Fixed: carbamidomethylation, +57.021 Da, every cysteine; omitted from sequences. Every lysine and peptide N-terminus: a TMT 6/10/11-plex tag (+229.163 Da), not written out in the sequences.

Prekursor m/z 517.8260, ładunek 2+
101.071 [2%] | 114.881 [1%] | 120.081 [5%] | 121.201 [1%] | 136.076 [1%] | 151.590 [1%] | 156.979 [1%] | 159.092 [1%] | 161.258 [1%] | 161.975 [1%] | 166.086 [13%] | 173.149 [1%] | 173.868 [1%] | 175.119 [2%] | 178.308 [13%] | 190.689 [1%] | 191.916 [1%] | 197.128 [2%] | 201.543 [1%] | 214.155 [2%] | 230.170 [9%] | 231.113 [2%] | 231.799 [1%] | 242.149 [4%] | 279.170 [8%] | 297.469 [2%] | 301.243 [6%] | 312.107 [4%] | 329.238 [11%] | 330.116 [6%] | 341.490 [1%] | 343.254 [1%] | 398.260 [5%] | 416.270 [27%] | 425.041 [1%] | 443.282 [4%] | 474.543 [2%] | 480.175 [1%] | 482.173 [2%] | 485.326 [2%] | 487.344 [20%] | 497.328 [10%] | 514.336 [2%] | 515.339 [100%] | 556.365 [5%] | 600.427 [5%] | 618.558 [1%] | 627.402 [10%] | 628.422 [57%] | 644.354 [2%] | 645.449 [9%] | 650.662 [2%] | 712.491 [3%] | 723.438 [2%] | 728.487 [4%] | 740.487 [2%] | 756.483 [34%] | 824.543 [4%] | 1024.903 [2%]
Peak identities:
mz,ion
166.09,y1
279.17,y2
329.24,b1
416.27,b2
515.34,b3
628.42,b4
756.48,b5
398.26,b2-H2O
497.33,b3-H2O
301.24,a1
487.34,a3
600.43,a4
728.49,a5
214.16,int(LQ-CO)
242.15,int(LQ)
101.07,imm(Q)
120.08,imm(F)
230.17,cleaved tag
Suggested sequence: VSVLQLF
Posterior probability: 80%
Could also be: VSVIQLF (confidence 20%)
These differ only by I and L, which have the same mass.

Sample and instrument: The sample was obtained from Mus musculus. The sample: material: jejunal tissue. The digesting enzyme was trypsin. Instrument: Orbitrap Fusion Lumos; fragmentation: HCD.